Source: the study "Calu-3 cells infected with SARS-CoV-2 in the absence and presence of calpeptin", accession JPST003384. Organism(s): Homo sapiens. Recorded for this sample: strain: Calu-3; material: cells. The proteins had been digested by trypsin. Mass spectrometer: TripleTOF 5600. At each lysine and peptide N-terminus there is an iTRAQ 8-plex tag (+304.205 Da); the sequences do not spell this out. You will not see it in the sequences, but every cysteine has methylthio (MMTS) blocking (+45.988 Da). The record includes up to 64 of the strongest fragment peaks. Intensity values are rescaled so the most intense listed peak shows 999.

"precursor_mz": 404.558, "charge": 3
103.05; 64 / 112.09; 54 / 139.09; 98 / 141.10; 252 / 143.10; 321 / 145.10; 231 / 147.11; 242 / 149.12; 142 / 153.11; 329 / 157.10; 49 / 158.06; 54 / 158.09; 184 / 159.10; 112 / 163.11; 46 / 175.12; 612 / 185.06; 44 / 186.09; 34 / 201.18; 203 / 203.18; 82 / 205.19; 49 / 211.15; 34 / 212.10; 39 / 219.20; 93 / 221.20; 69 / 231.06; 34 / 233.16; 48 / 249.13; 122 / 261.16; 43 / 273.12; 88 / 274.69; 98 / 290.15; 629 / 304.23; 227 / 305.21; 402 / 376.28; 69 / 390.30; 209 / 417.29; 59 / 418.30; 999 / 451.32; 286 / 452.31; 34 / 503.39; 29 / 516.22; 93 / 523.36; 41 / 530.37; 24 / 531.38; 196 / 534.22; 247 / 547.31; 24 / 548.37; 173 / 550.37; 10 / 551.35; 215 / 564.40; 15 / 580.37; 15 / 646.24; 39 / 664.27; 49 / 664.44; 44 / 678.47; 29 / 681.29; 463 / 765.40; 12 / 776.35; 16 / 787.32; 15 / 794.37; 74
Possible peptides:
* IIFEDDR, 0.98
Monoisotopic mass: 1210.6501 Da | Share of listed intensity explained: 45% | Bond coverage: 5 of 6 | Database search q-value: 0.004 | Source protein: Adenosine 5'-monophosphoramidase HINT1 (HINT1, P49773) | Order not fixed by the main ion series: E4-D5
Fragment annotation: 175.12 y(1); 290.15 y(2); 534.22 y(4); 794.37 y(6); 418.30 b(1); 531.38 b(2); 158.09 y(1)-17; 273.12 y(2)-17; 390.30 a(1); 503.39 a(2); 231.06 int. DD; 233.16 int. IF-28; 261.16 int. IF; 112.09 R-17 immonium; 305.21 intact tag